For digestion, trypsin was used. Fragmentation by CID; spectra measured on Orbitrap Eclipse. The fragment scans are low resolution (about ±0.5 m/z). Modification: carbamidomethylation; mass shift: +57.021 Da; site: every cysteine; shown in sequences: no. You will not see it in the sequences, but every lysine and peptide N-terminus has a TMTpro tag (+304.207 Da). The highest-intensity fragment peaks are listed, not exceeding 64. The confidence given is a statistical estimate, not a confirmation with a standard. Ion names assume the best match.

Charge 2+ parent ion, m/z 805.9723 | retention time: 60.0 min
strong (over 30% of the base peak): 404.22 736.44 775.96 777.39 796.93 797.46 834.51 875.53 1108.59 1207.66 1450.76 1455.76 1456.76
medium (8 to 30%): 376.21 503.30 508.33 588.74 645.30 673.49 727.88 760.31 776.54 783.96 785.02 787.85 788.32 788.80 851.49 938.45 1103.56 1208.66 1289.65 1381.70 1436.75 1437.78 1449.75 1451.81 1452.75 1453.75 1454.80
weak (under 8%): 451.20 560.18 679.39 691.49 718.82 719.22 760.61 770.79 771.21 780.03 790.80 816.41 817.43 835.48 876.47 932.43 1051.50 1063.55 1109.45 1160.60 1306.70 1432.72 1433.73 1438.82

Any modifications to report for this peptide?
The answer is no.

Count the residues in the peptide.
Residue count: 11.

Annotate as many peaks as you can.
a1+ 376.21, b1+ 404.22, y1+ 451.20, b2+ 503.30, y2+ 508.33, b4+ 673.49, y4+ 679.39, y5+ 736.44, b5+ 760.61, p-H2O++ 796.93, y6+ 851.49, b6+ 875.53, b6+ isotope 876.47, b7+ 932.43, y7+ 938.45, y8+ 1051.50, b9+ 1103.56, y9+ 1108.59, y9+ isotope 1109.45, b10+ 1160.60, y10+ 1207.66, y10+ isotope 1208.66

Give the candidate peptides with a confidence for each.
VVGLSDGGNGK, 0.99